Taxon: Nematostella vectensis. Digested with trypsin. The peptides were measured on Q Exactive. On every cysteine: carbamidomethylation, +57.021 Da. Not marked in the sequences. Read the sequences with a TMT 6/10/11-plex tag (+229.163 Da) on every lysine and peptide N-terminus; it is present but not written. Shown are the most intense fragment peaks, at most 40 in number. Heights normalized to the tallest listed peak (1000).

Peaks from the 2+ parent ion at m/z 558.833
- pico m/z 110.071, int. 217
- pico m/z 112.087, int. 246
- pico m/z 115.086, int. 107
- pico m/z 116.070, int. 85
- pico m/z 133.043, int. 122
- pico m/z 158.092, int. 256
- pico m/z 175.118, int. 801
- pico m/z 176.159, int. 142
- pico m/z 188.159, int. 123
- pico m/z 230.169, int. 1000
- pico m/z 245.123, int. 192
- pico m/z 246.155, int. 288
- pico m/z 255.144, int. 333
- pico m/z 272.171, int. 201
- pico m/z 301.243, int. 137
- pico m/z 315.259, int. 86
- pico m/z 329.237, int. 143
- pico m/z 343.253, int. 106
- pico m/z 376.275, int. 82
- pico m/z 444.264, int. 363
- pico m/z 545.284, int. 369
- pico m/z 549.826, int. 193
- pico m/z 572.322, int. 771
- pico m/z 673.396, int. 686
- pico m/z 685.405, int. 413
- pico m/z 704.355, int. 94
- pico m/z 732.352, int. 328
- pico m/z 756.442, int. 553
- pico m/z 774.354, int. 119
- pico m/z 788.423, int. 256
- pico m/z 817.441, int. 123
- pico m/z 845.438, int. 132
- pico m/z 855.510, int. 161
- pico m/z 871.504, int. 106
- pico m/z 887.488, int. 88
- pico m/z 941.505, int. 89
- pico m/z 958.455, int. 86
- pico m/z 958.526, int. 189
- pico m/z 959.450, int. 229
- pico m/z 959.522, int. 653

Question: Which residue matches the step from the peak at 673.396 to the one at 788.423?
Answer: They sit 115.027 apart, and that matches asparagine (N) with deamidation (residue mass 115.027).

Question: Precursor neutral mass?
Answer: 1115.651 Da, which is the difference m/z − 1.00728 multiplied by 2.

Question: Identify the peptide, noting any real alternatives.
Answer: VN[Deamidated]GALAVSR (0.99)

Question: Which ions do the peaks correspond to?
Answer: 230.17 intact tag | 175.12 y1 | 572.32 b4 | 673.40 y7 | 756.44 b6 | 685.41 b5 | 444.26 b2 | 788.42 y8 | 158.09 y1-NH3 | 112.09 immonium R-NH3 | 549.83 precursor-H2O^2 | 245.12 y2-NH3 | 855.51 b7 | 329.24 b1 | 301.24 a1

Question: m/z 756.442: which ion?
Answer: The ion b6 gives the peak at m/z 756.442; it corresponds to the first 6 residues (VNGALA), charge 1+.